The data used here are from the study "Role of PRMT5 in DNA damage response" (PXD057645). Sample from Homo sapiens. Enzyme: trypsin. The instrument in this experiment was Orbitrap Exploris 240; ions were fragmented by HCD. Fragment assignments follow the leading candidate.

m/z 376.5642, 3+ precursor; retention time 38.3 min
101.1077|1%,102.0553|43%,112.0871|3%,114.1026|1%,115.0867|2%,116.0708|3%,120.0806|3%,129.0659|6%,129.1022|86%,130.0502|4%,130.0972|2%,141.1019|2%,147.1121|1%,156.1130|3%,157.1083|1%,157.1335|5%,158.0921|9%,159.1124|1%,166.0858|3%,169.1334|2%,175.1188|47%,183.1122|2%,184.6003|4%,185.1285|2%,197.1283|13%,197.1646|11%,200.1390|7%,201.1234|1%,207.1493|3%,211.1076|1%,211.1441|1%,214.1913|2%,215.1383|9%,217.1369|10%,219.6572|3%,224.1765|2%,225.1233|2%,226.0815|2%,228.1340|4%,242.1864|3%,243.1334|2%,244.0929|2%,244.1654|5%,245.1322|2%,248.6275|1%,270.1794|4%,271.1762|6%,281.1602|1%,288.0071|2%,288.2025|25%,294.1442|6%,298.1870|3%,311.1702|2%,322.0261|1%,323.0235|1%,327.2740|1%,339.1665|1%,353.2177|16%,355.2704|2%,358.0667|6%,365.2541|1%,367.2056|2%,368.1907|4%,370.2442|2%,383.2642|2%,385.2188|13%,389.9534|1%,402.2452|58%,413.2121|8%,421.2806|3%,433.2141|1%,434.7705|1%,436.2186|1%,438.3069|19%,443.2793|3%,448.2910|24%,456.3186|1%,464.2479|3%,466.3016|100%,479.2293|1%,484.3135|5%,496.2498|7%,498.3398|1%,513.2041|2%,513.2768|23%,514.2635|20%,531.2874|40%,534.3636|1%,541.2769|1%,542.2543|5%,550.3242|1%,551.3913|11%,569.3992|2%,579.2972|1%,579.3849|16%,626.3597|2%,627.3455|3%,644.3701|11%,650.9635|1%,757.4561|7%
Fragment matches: y_1 at 175.1188 | y_2 at 288.2025 | y_3 at 402.2452 | y_4 at 531.2874 | y_5 at 644.3701 | y_6 at 757.4561 | y_7²⁺ at 443.2793 | b_2 at 243.1334 | b_4 at 484.3135 | y_1-H2O at 157.1083 | y_1-NH3 at 158.0921 | y_2-NH3 at 271.1762 | y_3-NH3 at 385.2188 | y_4-H2O at 513.2768 | y_4-NH3 at 514.2635 | y_5-H2O at 626.3597 | y_5-NH3 at 627.3455 | b_2-H2O at 225.1233 | b_3-H2O at 353.2177 | b_4-H2O at 466.3016 | b_5-H2O at 579.3849 | a_1 at 102.0553 | a_2 at 215.1383 | a_4 at 456.3186 | internal-NL-CO at 200.1390 | internal-IK-CO at 214.1913 | internal-EN-H2O at 226.0815 | internal-NL at 228.1340 | internal-IK at 242.1864 | internal-EN at 244.0929 | internal-IKI at 355.2704 | Imm-K at 101.1077 | Imm-R-NH3 at 112.0871
Sequence: EIKILENLR (confidence 0.99)
Modifications: none | Monoisotopic mass: 1126.6710 Da | Error: -0.2 ppm | Intensity explained: 60% | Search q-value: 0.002 | Measured neutral mass: 1126.671 Da | Residues the ladder does not order: E1-I2